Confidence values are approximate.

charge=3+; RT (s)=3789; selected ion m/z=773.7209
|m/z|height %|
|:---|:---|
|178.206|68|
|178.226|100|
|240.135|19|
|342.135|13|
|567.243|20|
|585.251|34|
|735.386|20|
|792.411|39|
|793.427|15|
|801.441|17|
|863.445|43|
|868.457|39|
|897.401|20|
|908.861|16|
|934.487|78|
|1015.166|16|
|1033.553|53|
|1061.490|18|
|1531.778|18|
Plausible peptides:
* [-17.0265]-QKDTEPTNFK[+114.0429]VAAGTLDASTK (0.90)
Monoisotopic mass: 2318.1390 Da; Error: +0.8 ppm; Cleavages seen: 8 of 20; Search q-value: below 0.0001; Species: Homo sapiens; Precursor neutral mass: 2318.141 Da; Order taken from the database: Q1-K2, D3-E5, P6-N8, F9-K10, T15-K21
Matched peaks: 240.135 = b2, 567.243 = b5-H2O, 585.251 = b5, 735.386 = y7, 792.411 = y8, 863.445 = y9, 897.401 = b8, 934.487 = y10, 1033.553 = y11

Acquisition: The sample was obtained from Homo sapiens. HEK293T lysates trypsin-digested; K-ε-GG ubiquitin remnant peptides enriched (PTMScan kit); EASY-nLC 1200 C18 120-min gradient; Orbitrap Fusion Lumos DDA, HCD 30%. The sample: strain: HEK293T; material: cells; extract: K-ε-GG ubiquitin remnant peptide enrichment. Proteolysis: trypsin. The mass spectrometer used was Orbitrap Fusion Lumos, with HCD as the fragmentation method.